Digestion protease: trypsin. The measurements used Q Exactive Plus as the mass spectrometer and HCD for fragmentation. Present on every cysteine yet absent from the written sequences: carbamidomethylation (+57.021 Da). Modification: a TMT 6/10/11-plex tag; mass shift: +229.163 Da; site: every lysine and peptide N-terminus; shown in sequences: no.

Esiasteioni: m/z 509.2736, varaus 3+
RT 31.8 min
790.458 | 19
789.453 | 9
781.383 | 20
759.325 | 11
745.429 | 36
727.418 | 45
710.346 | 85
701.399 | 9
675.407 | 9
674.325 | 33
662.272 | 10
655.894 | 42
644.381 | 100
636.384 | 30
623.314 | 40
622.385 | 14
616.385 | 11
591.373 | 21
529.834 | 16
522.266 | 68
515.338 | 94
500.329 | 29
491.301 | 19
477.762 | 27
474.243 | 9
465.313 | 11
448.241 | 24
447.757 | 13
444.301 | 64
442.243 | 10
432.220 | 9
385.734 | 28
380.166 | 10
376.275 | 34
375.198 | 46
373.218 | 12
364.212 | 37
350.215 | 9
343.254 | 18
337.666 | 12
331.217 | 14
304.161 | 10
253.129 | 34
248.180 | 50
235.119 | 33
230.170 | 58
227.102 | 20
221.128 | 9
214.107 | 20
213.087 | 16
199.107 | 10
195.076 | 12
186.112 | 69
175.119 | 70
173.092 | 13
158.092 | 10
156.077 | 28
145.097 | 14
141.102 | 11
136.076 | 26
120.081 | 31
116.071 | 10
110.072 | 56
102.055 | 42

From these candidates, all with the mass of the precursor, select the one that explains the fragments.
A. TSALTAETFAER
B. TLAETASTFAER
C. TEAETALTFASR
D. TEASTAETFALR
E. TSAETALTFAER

Candidate B.

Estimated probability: 99%
Marked peaks:
- b4+, 644.381
- b3+, 515.338
- y6+, 710.346
- y1+, 175.119
- y4+, 522.266
- b2+, 444.301
- cleaved tag, 230.170
- y3+, 375.198
- b5-H2O+, 727.418
- E immonium, 102.055
- y5+, 623.314
- b5+, 745.429
- F immonium, 120.081
- y7+, 781.383
- int. TA-CO, 145.097
- b1+, 331.217
- int. TA, 173.092
- a4+, 616.385
- y1-NH3+, 158.092
- y2+, 304.161